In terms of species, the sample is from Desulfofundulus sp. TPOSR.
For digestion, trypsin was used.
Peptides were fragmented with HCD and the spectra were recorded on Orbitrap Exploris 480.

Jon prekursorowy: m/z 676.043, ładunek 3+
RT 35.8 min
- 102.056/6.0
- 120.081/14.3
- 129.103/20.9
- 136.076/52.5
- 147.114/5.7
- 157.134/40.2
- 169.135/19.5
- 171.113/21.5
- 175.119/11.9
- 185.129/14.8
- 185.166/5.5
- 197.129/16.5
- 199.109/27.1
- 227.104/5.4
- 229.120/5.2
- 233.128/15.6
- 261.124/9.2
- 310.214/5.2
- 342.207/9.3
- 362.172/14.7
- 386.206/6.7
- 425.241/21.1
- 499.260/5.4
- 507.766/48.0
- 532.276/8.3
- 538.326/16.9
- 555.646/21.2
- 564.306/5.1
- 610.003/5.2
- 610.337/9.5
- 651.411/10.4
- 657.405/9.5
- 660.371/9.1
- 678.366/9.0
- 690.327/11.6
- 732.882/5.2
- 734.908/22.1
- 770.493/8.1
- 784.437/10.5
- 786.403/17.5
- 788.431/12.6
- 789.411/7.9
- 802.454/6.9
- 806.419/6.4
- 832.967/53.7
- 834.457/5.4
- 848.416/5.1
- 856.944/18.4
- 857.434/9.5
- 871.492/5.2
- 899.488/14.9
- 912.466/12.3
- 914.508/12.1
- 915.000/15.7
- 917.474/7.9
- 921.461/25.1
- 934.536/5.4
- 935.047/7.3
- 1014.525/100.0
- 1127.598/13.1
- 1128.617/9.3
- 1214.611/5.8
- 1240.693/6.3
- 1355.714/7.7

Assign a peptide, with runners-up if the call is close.
TPYPVIDLLPEQKELDR - 0.90

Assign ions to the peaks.
  1014.525 y8
  832.967 y14(2+)
  136.076 imm. Y
  507.766 y8(2+)
  199.109 b2
  734.908 y12(2+)
  171.113 a2
  555.646 y14(3+)
  425.241 int(PVID)
  169.135 int(PV-CO)
  786.403 b7
  538.326 int(PVIDL)
  197.129 int(PV)
  233.128 int(PY-CO)
  899.488 b8
  362.172 b3
  1127.598 y9
  788.431 y6
  914.508 y15(2+)
  175.119 y1
  784.437 y13(2+)
  651.411 int(PVIDLL)
  610.337 y15(3+) isotope
  261.124 int(PY)
  660.371 y5
  678.366 y11(2+)
  532.276 y4
  917.474 y7
  1355.714 y11
  386.206 y3-NH3
  1240.693 y10
  102.056 imm. E
  227.104 int(PE)
  499.260 y8-NH3(2+)
  229.120 int(ID)
  610.003 y15(3+)
  871.492 a8
  310.214 int(PVI)
  564.306 y9(2+)